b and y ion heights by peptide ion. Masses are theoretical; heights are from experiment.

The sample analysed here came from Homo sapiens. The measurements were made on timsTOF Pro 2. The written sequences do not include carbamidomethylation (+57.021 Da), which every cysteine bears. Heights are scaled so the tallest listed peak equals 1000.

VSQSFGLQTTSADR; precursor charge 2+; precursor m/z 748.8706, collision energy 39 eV
448.215, int 731 y4
549.263, int 688 y5
606.288, int 215 b6
650.310, int 1000 y6
778.369, int 237 y7
847.431, int 688 b8
891.453, int 269 y8
948.474, int 269 y9
948.479, int 581 b9
1095.543, int 699 y10
1182.575, int 699 y11
1207.595, int 473 b12
1397.666, int 441 y13

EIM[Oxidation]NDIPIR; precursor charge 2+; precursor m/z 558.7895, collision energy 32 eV
288.203, int 629 y2
385.256, int 488 y3
498.340, int 453 y4
613.367, int 253 y5
727.410, int 1000 y6
829.376, int 506 b7
874.445, int 512 y7

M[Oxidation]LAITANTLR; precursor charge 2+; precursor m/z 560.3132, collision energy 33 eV
261.127, int 161 b2
332.164, int 235 b3
503.294, int 246 y4
546.296, int 185 b5
574.331, int 327 y5
675.378, int 662 y6
788.462, int 592 y7
859.500, int 1000 y8
972.584, int 308 y9